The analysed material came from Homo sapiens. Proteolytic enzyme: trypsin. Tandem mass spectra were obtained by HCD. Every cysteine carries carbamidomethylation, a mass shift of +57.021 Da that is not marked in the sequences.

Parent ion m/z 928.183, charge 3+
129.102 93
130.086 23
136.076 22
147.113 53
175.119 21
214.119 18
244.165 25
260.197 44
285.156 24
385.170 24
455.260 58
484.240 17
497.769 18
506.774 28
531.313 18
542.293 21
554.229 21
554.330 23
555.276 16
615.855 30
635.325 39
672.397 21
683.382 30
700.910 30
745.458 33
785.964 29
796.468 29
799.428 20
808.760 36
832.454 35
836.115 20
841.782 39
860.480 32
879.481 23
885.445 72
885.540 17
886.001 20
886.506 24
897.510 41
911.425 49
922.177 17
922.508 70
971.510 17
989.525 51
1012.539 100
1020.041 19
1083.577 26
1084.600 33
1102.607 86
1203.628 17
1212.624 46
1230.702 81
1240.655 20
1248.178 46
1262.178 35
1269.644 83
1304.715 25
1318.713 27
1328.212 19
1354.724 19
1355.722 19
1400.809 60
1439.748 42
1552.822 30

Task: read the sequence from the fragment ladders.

Converting the precursor at m/z 928.183 (3+) to neutral mass gives 2781.527 Da.

Beginning at water plus a proton (19.018), read the y ions from the C-terminus:
y1 147.113: +128.095 = K
y2 260.197: +113.084 = L/I
y(n) 745.458: +485.261 = a gap of unknown composition
y(n) 860.480: +115.022 = D
y(n) 989.525: +129.045 = E
y(n) 1102.607: +113.082 = L/I
y(n) 1230.702: +128.095 = K
y(n) 1400.809: +170.107 = tentatively A + V, or G + L/I, order unknown
MH+ minus the last y ion: 1381.73 = a gap of unknown composition

b series, reading in from the N-terminus, initial value a proton (1.007):
b(n) 214.119: +213.112 = tentatively G + R, or N + V, order unknown
b(n) 683.382: +469.263 = a gap of unknown composition
b(n) 796.468: +113.086 = L/I
b(n) 897.510: +101.042 = T
b(n) 1012.539: +115.029 = D
b(n) 1083.577: +71.038 = A
b(n) 1212.624: +129.047 = E
b(n) 1269.644: +57.020 = G
b(n) 1439.748: +170.104 = tentatively A + V, or G + L/I, order unknown
b(n) 1552.822: +113.074 = L/I

b 1269.644 plus y 1400.809 differs from the neutral mass plus two protons by 113.09 = L/I
b 1439.748 plus y 1400.809 differs from the neutral mass plus two protons by 57.02 = G

Combined: <gap 213.112><gap 469.263>LTDAEGLGLKLED<gap 485.261>LK. These steps give only the mass of each gap. Each L may be isoleucine.

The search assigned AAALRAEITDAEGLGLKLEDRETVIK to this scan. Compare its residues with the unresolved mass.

213.112 Da is AAA, whose residues add up to 213.111.
469.263 Da is LRAE, whose residues add up to 469.265.
485.261 Da is RETV, whose residues add up to 485.260.
Whole peptide: calculated 2781.524 Da, measured 2781.527.

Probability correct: 0.99
Peak identities: {"129.102": "y1-H2O", "130.086": "y1-NH3", "147.113": "y1", "214.119": "b3", "260.197": "y2", "497.769": "b10-H2O²⁺", "506.774": "b10²⁺", "542.293": "b11²⁺", "615.855": "y10²⁺", "635.325": "b13²⁺", "672.397": "y11²⁺", "683.382": "b7", "700.910": "y12²⁺", "745.458": "y6", "785.964": "y14²⁺", "796.468": "b8", "832.454": "b17-NH3²⁺", "860.480": "y7", "886.001": "y16²⁺", "886.506": "y16²⁺ M+1", "897.510": "b9", "922.177": "precursor-H2O³⁺", "922.508": "precursor-NH3³⁺", "971.510": "y8-H2O", "989.525": "y8", "1012.539": "b10", "1083.577": "b11", "1084.600": "y9-H2O", "1102.607": "y9", "1203.628": "b23-H2O²⁺", "1212.624": "b12", "1230.702": "y10", "1262.178": "b24²⁺", "1269.644": "b13", "1318.713": "b25²⁺", "1400.809": "y12", "1439.748": "b15", "1552.822": "b16"}